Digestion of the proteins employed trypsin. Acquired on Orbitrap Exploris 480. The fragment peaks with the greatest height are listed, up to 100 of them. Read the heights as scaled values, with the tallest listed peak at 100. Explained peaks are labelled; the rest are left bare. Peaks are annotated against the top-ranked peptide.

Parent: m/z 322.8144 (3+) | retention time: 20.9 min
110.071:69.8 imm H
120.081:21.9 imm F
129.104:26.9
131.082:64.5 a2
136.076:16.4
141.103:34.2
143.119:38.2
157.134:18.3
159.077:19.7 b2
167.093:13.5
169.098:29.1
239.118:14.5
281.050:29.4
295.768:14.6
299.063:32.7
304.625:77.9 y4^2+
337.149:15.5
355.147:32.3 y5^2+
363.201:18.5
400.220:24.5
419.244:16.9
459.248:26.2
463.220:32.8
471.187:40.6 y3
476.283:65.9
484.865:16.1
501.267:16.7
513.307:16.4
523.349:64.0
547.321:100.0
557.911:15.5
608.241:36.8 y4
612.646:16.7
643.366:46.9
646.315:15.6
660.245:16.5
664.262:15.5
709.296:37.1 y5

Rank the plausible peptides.
SAVTHC(mmts)FR
Estimated confidence: 98%

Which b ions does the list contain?
b2.